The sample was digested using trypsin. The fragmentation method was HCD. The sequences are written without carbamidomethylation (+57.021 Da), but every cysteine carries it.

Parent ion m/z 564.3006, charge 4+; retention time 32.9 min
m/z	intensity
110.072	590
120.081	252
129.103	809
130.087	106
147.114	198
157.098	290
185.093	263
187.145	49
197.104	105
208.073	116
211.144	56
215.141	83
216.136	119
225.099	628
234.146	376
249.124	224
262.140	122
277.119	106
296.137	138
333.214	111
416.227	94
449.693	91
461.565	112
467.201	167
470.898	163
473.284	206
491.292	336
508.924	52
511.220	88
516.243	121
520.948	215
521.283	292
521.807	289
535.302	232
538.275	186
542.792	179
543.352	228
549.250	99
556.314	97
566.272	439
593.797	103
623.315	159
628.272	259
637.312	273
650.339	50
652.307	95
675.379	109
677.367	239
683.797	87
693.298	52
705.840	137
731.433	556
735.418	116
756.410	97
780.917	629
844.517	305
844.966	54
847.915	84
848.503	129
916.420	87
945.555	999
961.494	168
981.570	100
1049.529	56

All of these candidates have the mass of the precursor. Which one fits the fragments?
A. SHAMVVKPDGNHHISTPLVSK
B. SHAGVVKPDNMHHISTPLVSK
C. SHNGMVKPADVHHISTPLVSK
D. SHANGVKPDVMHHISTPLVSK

Result: D, SHANGVKPDVMHHISTPLVSK.

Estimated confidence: very strong
Matched peaks: [(129.10, "y1-H2O"), (780.92, "y14 2+"), (225.10, "b2"), (110.07, "imm. H"), (731.43, "y7"), (566.27, "b6"), (234.15, "y2"), (491.29, "y9 2+"), (844.52, "y8"), (521.28, "y14 3+ iso1"), (157.10, "internal-GV"), (637.31, "b12 2+"), (677.37, "y19 3+"), (543.35, "y5"), (520.95, "y14 3+"), (147.11, "y1"), (538.28, "a6"), (961.49, "b18 2+"), (467.20, "b5"), (470.90, "b13 3+"), (296.14, "b3"), (705.84, "b13 2+"), (216.14, "y2-H2O"), (333.21, "y3"), (130.09, "y1-NH3"), (197.10, "a2"), (981.57, "y9"), (847.92, "b16-NH3 2+"), (215.14, "y4-NH3 2+"), (211.14, "internal-PL"), (844.97, "y15 2+")]